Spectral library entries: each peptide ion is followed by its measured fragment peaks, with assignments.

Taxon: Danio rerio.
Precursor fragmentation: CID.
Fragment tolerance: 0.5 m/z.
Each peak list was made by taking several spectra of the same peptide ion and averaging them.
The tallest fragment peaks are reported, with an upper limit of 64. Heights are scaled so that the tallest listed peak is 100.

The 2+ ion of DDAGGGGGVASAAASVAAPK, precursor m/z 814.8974
315.20 46.9 <y_3>; 315.80 22.6; 572.40 37.5 <y_6>; 573.40 27.1; 643.40 34.1 <y_7>; 650.40 25.9; 664.40 23.9 <y_17^2>; 668.00 44.4; 686.00 44.6; 686.40 46.9 <b_9>
687.40 24.9 <b_9 iso1>; 699.80 23.5 <y_18^2>; 700.80 33.2; 714.60 37.8 <y_8>; 715.20 28.8; 717.00 24.3; 739.40 25.8 <b_10-H2O>; 757.20 38.5 <b_10 or y_19^2>; 767.60 30.3; 776.40 45.5
782.40 35.6; 785.00 29.3; 785.60 38.2 <y_9>; 786.00 33.8; 786.60 36.3; 787.00 27.0; 791.80 25.0; 795.60 28.3; 796.00 29.1; 796.40 31.5
796.80 39.8; 797.40 54.0; 798.40 48.5; 799.40 31.0; 800.60 26.2; 802.40 26.5; 804.40 41.2; 806.00 86.2 <precursor-H2O^2>; 806.40 66.1; 807.00 45.5
807.40 39.4; 808.20 24.5; 809.20 62.5; 855.80 23.4; 871.80 27.0; 872.60 57.6 <y_10>; 873.60 34.5 <y_10 iso1>; 899.00 28.0; 915.20 29.1 <b_12>; 916.40 30.6
943.60 100.0 <y_11>; 944.60 55.9 <y_11 iso1>; 945.40 53.2; 950.80 23.6; 968.20 29.2; 1057.40 31.1 <b_14>; 1243.40 27.8 <b_16>; 1296.60 32.1; 1297.60 29.1; 1314.40 78.3
1315.80 42.1; 1367.40 29.1; 1385.60 57.2 <b_18>; 1386.60 25.4 <b_18 iso1>
ID confidence: 0.99

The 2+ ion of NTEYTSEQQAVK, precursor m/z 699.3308
216.00 12.5 <b_2>; 246.00 13.1; 317.20 12.6 <a_3 or y_3>; 345.20 18.8 <b_3>; 445.20 23.6 <y_4>; 490.20 19.6 <b_4-H2O>; 492.00 12.3; 508.40 18.1; 556.20 10.8; 573.40 22.9 <y_5>
575.80 14.5; 591.20 13.6 <b_5-H2O>; 592.20 22.1 <b_5-NH3>; 609.40 19.2 <b_5>; 642.80 12.3; 643.20 14.2; 654.80 11.4; 660.40 12.9; 667.80 13.8; 669.60 17.2
673.00 13.5; 678.40 19.2 <b_6-H2O>; 680.40 13.2; 681.40 19.5; 681.80 30.7; 682.40 21.8; 683.40 20.5; 689.40 24.3; 690.40 100.0 <precursor-H2O^2>; 690.80 92.4
691.40 49.5; 692.00 26.4; 692.80 18.8; 789.40 54.2 <y_7>; 790.40 16.1 <y_7 iso1>; 791.40 12.4; 807.40 11.5 <b_7-H2O>; 808.40 16.6 <b_7-NH3>; 825.40 14.8 <b_7>; 890.40 56.3 <y_8>
891.60 26.4 <y_8 iso1>; 892.60 14.3; 936.40 11.2 <b_8-NH3>; 953.40 13.7 <b_8>; 1053.60 68.4 <y_9>; 1054.60 38.0 <y_9 iso1>; 1055.20 10.9; 1055.60 11.9; 1081.40 14.4 <b_9>; 1134.40 13.9
1152.40 13.0 <b_10>; 1164.60 10.9 <y_10-H2O>; 1182.60 20.0 <y_10>; 1183.60 14.6 <y_10 iso1>; 1184.60 15.1; 1216.60 12.4; 1217.40 11.2; 1233.60 21.0 <b_11-H2O>; 1234.60 27.9 <b_11-NH3>; 1235.60 17.7 <b_11-NH3 iso1>
1251.60 58.6 <b_11>; 1252.60 37.5 <b_11 iso1>; 1253.40 16.6; 1253.80 14.3
ID confidence: 0.99

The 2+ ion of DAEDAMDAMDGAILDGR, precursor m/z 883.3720
347.20 47.4 <y_3>; 460.40 50.6 <y_4>; 502.20 22.4 <b_5>; 573.40 100.0 <y_5>; 574.40 22.4 <y_5 iso1>; 633.20 25.6 <b_6>; 644.40 31.0 <y_6>; 701.60 48.5 <y_7>; 702.40 28.9 <y_7 iso1>; 730.20 31.4
748.20 22.4 <b_7>; 790.40 42.2 <y_15^2>; 797.80 24.3; 800.40 21.1; 816.60 70.6 <y_8>; 817.60 29.8 <y_8 iso1>; 818.40 24.2; 819.40 31.5 <b_8>; 820.40 22.4; 822.20 24.0
835.00 21.0; 858.40 36.3; 862.60 27.5; 864.60 27.6; 865.40 24.7; 866.80 32.9; 870.00 57.0; 872.00 42.1; 872.40 35.8; 872.80 52.0
873.40 42.0; 874.00 29.3; 874.40 65.7 <precursor-H2O^2>; 874.80 50.7; 875.40 38.0; 876.20 28.7; 877.00 27.9; 914.40 23.4; 932.40 21.5 <b_9-H2O>; 947.00 27.8
947.60 42.2 <y_9>; 948.60 27.9 <y_9 iso1>; 950.40 49.3 <b_9>; 952.40 25.6; 1018.60 35.8 <y_10>; 1019.60 28.1 <y_10 iso1>; 1065.40 35.9 <b_10>; 1133.60 46.2 <y_11>; 1134.60 26.5 <y_11 iso1>; 1136.60 22.8
1175.60 43.0; 1193.40 45.9 <b_12>; 1194.40 26.3 <b_12 iso1>; 1195.40 25.6; 1264.60 21.6 <y_12>; 1265.60 24.4; 1288.60 22.8 <b_13-H2O>; 1306.60 47.0 <b_13>; 1307.60 41.6 <b_13 iso1>; 1308.60 27.8
1419.60 44.9 <b_14>; 1420.60 40.2 <b_14 iso1>; 1535.60 24.0; 1591.60 21.9 <b_16>
ID confidence: 0.99

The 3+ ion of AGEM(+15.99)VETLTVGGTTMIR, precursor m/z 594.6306
174.80 1.6; 288.00 3.9; 368.00 1.8; 418.20 1.8; 419.20 5.5 <y_3>; 465.80 2.0; 466.20 1.8; 472.40 1.9; 488.20 2.5; 507.20 3.5
515.20 14.4 <b_10-H2O^2>; 515.80 8.9; 516.20 8.0; 517.20 3.1; 520.20 3.7 <y_4>; 524.20 4.1; 524.80 4.0; 543.80 1.9; 552.80 7.3 <b_11^2>; 553.20 4.3
573.80 1.8; 574.40 1.9; 576.80 1.9; 582.60 16.4; 583.00 17.2; 584.00 3.2; 588.80 100.0 <precursor-H2O^3>; 609.20 1.9; 609.80 1.6; 622.80 1.9
632.20 2.9; 632.80 2.0; 633.40 2.6; 634.40 1.7; 638.80 2.0; 665.20 2.0; 673.20 5.6; 673.80 4.3; 674.40 2.1; 678.40 7.8 <y_6>
679.40 2.3 <y_6 iso1>; 682.40 2.4 <b_14^2>; 682.80 1.6; 694.40 2.3; 717.40 4.1; 718.40 2.5; 729.80 2.7; 730.20 1.7; 733.40 2.2; 735.40 7.9 <y_7>
736.40 5.9; 737.40 1.6; 738.80 8.7 <b_15-H2O^2>; 739.20 3.0; 739.80 2.3; 740.20 2.3; 751.60 2.4; 763.40 2.2; 804.40 3.8 <b_16^2>; 804.80 4.0
805.40 2.6; 847.40 3.1 <b_8>; 930.40 4.0 <b_9-H2O>; 932.40 2.9
ID confidence: 0.99